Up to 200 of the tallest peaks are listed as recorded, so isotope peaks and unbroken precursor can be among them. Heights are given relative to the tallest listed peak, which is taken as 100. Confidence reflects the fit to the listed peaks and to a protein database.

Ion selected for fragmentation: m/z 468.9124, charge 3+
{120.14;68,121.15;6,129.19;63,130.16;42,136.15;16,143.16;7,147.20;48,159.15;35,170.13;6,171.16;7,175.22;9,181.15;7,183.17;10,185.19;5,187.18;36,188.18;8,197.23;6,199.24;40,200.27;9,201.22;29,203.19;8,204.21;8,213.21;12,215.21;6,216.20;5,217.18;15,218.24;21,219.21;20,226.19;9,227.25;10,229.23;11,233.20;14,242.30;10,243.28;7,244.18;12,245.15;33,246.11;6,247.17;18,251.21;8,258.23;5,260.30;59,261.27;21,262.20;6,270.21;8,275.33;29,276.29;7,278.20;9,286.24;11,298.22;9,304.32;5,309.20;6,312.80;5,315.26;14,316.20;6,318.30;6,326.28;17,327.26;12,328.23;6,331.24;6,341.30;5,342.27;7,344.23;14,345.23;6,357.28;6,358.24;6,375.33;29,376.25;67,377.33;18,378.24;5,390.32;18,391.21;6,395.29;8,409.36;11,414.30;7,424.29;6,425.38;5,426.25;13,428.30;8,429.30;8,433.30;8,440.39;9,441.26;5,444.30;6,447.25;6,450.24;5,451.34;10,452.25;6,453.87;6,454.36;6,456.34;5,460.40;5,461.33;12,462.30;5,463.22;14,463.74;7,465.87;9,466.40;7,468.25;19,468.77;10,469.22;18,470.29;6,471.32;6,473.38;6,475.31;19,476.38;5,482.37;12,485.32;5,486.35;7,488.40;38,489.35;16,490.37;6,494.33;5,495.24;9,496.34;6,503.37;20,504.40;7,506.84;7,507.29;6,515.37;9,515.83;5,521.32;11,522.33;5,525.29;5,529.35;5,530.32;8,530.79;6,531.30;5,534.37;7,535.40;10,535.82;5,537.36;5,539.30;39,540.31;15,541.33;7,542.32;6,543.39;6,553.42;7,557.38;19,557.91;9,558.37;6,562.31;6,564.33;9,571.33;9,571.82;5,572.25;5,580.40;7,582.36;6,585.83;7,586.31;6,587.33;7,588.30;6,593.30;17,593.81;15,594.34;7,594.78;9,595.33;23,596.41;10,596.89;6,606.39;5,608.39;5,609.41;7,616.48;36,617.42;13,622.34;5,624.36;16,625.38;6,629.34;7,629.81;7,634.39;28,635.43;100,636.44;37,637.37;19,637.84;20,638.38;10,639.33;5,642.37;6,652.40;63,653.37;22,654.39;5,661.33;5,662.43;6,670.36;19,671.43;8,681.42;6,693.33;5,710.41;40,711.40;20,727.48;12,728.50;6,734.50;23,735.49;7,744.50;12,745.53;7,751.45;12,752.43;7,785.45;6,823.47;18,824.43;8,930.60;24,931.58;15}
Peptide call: MDEVWQLIDKK - 0.99
Mods: none; Formula: C63H101N15O19S; Bonds covered: 9 of 10; Source protein: Methionine synthase (Nmar_1267, A9A1I4); Position in protein: 613-623; Order not shown by the fragments: M1-D2
What each peak is:
- 147.20: y1
- 275.33: y2
- 390.32: y3
- 503.37: y4
- 616.48: y5
- 744.50: y6
- 930.60: y7
- 465.87: y7^2
- 515.37: y8^2
- 247.17: b2
- 376.25: b3
- 475.31: b4
- 661.33: b5
- 129.19: y1-H2O
- 159.15: W immonium
- 377.33: b3+i
- 391.21: y3+i
- 476.38: b4+i
- 504.40: y4+i
- 617.42: y5+i
- 745.53: y6+i
- 931.58: y7+i

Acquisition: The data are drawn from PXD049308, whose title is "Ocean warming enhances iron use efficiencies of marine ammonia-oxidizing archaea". The biological source of the sample is Nitrosopumilus maritimus SCM1. Protein digestion was performed with trypsin. The measurements were made on Orbitrap Fusion. The fragment scans are low resolution (about ±0.5 m/z).